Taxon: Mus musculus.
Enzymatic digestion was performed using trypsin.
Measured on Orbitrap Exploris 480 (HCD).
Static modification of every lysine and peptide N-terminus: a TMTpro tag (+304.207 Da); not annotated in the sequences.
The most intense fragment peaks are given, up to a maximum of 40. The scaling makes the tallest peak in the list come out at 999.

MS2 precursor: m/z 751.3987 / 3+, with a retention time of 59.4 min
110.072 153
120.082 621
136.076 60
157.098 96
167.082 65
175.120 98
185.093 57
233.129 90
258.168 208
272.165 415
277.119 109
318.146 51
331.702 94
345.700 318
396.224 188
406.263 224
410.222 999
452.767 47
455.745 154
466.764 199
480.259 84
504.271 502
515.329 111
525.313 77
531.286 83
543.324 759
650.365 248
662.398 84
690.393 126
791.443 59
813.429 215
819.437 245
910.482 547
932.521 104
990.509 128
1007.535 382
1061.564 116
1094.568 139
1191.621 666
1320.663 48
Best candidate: THFELEPSPPYGLGFTR [99%]
Elemental formula: C99[13C]7H155N23[15N]2O29
Monoisotopic mass: 2251.1598 Da
Mass error: +6.4 ppm
Intensity explained: 93%
Bond coverage: 13 of 16
From protein: Tight junction protein ZO-3 (Tjp3, Q9QXY1)
Residues: 471-487
Taxon: Mus musculus
Order not shown by the fragments: G12-L13, G14-T16
Annotation:
110.072 153 imm. H
120.082 621 imm. F
136.076 60 imm. Y
157.098 96 PS-CO internal
167.082 65 PS-H2O internal
175.120 98 y_1
185.093 57 PS internal
233.129 90 ?
258.168 208 ?
272.165 415 b_2++
277.119 109 FE internal
318.146 51 PYG internal
331.702 94 ?
345.700 318 b_3++
396.224 188 ?
406.263 224 b_1
410.222 999 b_4++
452.767 47 ?
455.745 154 y_8++
466.764 199 b_5++
480.259 84 y_4
504.271 502 y_9++
515.329 111 a_2
525.313 77 b_2-H2O
531.286 83 b_6++
543.324 759 b_2
650.365 248 y_6
662.398 84 a_3
690.393 126 b_3
791.443 59 a_4
813.429 215 y_7
819.437 245 b_4
910.482 547 y_8
932.521 104 b_5
990.509 128 y_9-NH3
1007.535 382 y_9
1061.564 116 b_6
1094.568 139 y_10
1191.621 666 y_11
1320.663 48 y_12